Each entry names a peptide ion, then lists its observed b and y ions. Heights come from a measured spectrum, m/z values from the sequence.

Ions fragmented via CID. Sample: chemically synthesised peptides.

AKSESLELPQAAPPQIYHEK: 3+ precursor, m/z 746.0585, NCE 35
276.155 [2] = y2
409.214 [1] = y6++
413.214 [2] = y3
416.214 [2] = b4
457.740 [3] = y7++
478.258 [2] = b9++
506.267 [83] = y8++
541.785 [4] = y9++
542.288 [7] = b10++
576.278 [4] = y4
577.806 [10] = b11++
613.325 [27] = b12++
616.330 [6] = b6
641.333 [3] = y11++
661.851 [2] = b13++
689.362 [3] = y5
689.859 [26] = y12++
710.378 [3] = b14++
810.923 [5] = y14++
817.420 [2] = y6
830.949 [2] = b16++
858.457 [17] = b8
867.465 [3] = y15++
910.981 [5] = y16++
912.481 [3] = b17++
914.473 [14] = y7
955.509 [2] = b9
975.502 [4] = y17++
981.010 [3] = b18++
1011.526 [100] = y8
1019.018 [28] = y18++
1045.531 [1] = b19++
1082.563 [11] = y9
1083.568 [7] = b10
1153.600 [5] = y10
1154.605 [6] = b11
1225.642 [30] = b12
1378.711 [1] = y12

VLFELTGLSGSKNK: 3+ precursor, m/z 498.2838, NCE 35
213.160 [7] = b2
446.248 [1] = y9++
567.312 [3] = y11++
640.846 [100] = y12++
697.388 [8] = y13++

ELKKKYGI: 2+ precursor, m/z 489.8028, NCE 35
368.739 [33] = y6++
424.255 [100] = b7++
425.281 [100] = y7++
608.377 [50] = y5

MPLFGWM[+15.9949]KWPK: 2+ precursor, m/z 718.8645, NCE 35
244.166 [29] = y2
342.185 [32] = b3
430.245 [25] = y3
489.253 [11] = b4
546.274 [4] = b5
548.276 [18] = y8++
558.340 [7] = y4
597.285 [4] = b9++
604.818 [43] = y9++
645.812 [11] = b10++
653.344 [100] = y10++
705.375 [18] = y5
732.354 [7] = b6
879.389 [7] = b7
891.455 [14] = y6
948.476 [61] = y7
1007.484 [29] = b8
1095.544 [43] = y8
1193.563 [57] = b9
1208.629 [18] = y9
1305.681 [7] = y10

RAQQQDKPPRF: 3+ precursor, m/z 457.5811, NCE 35
166.086 [1] = y1
228.146 [8] = b2
242.635 [3] = b4++
258.650 [12] = y4++
306.664 [1] = b5++
322.187 [13] = y2
356.204 [19] = b3
380.211 [3] = y6++
419.240 [14] = y3
428.225 [2] = b7++
444.240 [1] = y7++
476.752 [2] = b8++
484.263 [17] = b4
516.293 [100] = y4
603.329 [1] = b10++
607.817 [3] = y10++
612.321 [16] = b5
644.388 [10] = y5
727.348 [32] = b6
759.415 [5] = y6
855.443 [3] = b7

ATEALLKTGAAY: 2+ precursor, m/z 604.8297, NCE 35
182.081 [19] = y1
253.118 [12] = y2
373.172 [8] = b4
482.225 [15] = y5
486.256 [23] = b5
514.293 [100] = b11++
518.787 [4] = y10++
610.320 [31] = y6
723.404 [54] = y7
727.435 [8] = b7
828.483 [4] = b8
836.488 [15] = y8
885.504 [4] = b9
907.525 [8] = y9
956.541 [15] = b10
1027.578 [85] = b11

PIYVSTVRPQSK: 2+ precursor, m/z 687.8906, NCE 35
211.144 [14] = b2
234.145 [4] = y2
357.716 [3] = y6++
374.207 [56] = b3
451.756 [6] = y8++
459.256 [25] = y4
473.276 [19] = b4
501.291 [5] = y9++
560.308 [64] = b5
571.322 [6] = b10++
582.822 [80] = y10++
614.838 [5] = b11++
615.357 [37] = y5
639.364 [20] = y11++
661.356 [5] = b6
714.426 [21] = y6
815.473 [36] = y7
902.505 [100] = y8
916.525 [53] = b8
1001.574 [46] = y9
1141.636 [8] = b10
1164.637 [48] = y10
1228.668 [6] = b11
1277.721 [3] = y11

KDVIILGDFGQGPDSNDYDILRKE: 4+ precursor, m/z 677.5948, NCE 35
341.729 [1] = b6++
456.282 [5] = b4
468.761 [2] = y7++
488.904 [13] = y12+++
501.287 [3] = b9++
507.911 [19] = y13+++
529.798 [4] = b10++
545.341 [2] = y4
550.597 [6] = y14+++
569.366 [25] = b5
583.296 [1] = y9++
593.827 [8] = b11++
618.627 [15] = y16+++
622.338 [14] = b12++
626.812 [4] = y10++
656.969 [5] = y17+++
658.425 [3] = y5
682.450 [5] = b6
684.326 [2] = y11++
713.671 [28] = y19+++
732.852 [55] = y12++
739.471 [2] = b7
751.366 [9] = y20+++
761.363 [100] = y13++
773.452 [2] = y6
789.061 [2] = y21+++
811.408 [1] = b22+++
822.083 [2] = y22+++
825.392 [16] = y14++
853.903 [27] = y15++
854.498 [49] = b8
886.429 [1] = b17++
927.437 [8] = y16++
984.950 [3] = y17++
1001.567 [6] = b9
1013.461 [10] = y18++
1058.588 [3] = b10
1186.647 [3] = b11
1243.668 [1] = b12

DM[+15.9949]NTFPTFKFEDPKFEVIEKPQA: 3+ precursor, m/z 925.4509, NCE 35
315.166 [10] = y3
443.261 [5] = y4
478.160 [4] = b4
572.304 [6] = y5
594.835 [2] = y10++
625.229 [3] = b5
643.361 [100] = y11++
685.388 [11] = y6
687.805 [2] = b11++
700.875 [2] = y12++
745.319 [3] = b12++
765.396 [2] = y13++
784.456 [9] = y7
793.845 [2] = b13++
823.329 [3] = b7
838.930 [7] = y14++
857.893 [3] = b14++
902.978 [4] = y15++
913.499 [8] = y8
970.398 [2] = b8
976.512 [3] = y16++
995.948 [2] = b16++
1027.036 [2] = y17++
1045.482 [3] = b17++
1060.567 [17] = y9
1075.562 [42] = y18++
1102.024 [3] = b18++
1149.096 [17] = y19++
1166.546 [4] = b19++
1188.662 [1] = y10
1199.620 [7] = y20++
1230.593 [12] = b20++
1256.642 [6] = y21++
1279.120 [1] = b21++
1285.715 [8] = y11
1374.604 [4] = b11
1489.630 [43] = b12

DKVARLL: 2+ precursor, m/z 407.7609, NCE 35
132.102 [6] = y1
244.129 [17] = b2
245.186 [4] = y2
285.672 [3] = b5++
286.200 [2] = y5++
342.214 [14] = b6++
343.198 [28] = b3
350.247 [60] = y6++
401.287 [5] = y3
414.235 [2] = b4
472.324 [78] = y4
570.336 [6] = b5
571.393 [100] = y5
683.420 [9] = b6
699.488 [1] = y6

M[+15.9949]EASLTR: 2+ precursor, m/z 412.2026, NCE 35
175.119 [7] = y1
238.645 [2] = y4++
274.164 [1] = y5++
276.167 [24] = y2
277.085 [42] = b2
348.122 [58] = b3
389.251 [17] = y3
435.154 [5] = b4
476.283 [64] = y4
547.320 [100] = y5
548.238 [21] = b5
649.286 [3] = b6
676.362 [12] = y6

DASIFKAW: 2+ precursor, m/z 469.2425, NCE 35
187.071 [20] = b2
205.097 [9] = y1
274.103 [19] = b3
276.134 [6] = y2
367.198 [8] = b7++
376.211 [19] = y6++
387.187 [28] = b4
404.229 [12] = y3
411.729 [2] = y7++
534.256 [5] = b5
551.298 [100] = y4
662.351 [5] = b6
664.382 [31] = y5
733.388 [12] = b7
751.414 [53] = y6

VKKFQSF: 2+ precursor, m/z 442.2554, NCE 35
166.086 [16] = y1
228.171 [16] = b2
253.118 [23] = y2
328.674 [2] = y5++
356.266 [4] = b3
359.716 [11] = b6++
381.177 [4] = y3
392.721 [43] = y6++
503.334 [7] = b4
528.245 [5] = y4
631.393 [18] = b5
656.340 [100] = y5
718.425 [9] = b6
784.435 [14] = y6